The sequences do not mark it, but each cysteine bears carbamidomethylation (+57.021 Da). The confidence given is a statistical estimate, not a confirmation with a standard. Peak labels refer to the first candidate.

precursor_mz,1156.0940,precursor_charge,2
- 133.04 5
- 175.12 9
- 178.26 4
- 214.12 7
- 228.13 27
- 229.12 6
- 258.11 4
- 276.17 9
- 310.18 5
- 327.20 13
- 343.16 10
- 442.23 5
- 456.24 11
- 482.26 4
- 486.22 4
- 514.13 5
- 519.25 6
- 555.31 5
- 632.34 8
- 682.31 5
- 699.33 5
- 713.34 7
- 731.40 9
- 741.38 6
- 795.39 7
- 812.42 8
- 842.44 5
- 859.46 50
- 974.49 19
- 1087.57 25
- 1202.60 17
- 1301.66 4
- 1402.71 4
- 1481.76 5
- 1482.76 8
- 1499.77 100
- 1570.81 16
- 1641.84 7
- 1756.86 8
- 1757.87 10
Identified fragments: y1 175.12 | y2 276.17 | y4 519.25 | y5 632.34 | y6 731.40 | y7 859.46 | y8 974.49 | y9 1087.57 | y10 1202.60 | y11 1301.66 | y12 1402.71 | y13 1499.77 | y14 1570.81 | y15 1641.84 | y16 1756.86 | b2 228.13 | b3 327.20 | b4 456.24 | b5 555.31 | b7 741.38 | b8 812.42 | y7-NH3 842.44 | y13-H2O 1481.76 | b3-NH3 310.18 | b8-NH3 795.39 | internal NV 214.12 | internal VE 229.12 | internal DAA 258.11 | internal NVE 343.16 | internal NVEV 442.23 | y13-H2O+i 1482.76 | y16+i 1757.87
Leading candidate: LNVEVDAAPTVDLN[Deamidated]QVLNETR
Estimated probability: 0.98
Modified residues: deamidation on N14; Precursor error: +1.4 ppm; Share of listed intensity explained: 92%; Species: Homo sapiens; Measured neutral mass: 2310.173 Da; Residues the ladder does not order: L1-N2, N18-E19

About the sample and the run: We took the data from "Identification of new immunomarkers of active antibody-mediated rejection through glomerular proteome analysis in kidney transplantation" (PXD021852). The sample derives from Homo sapiens. Conditions of this sample: material: laser-microdissected glomeruli from FFPE kidney allograft biopsy. Proteins were cut into peptides with trypsin. Instrument: Orbitrap Fusion Lumos.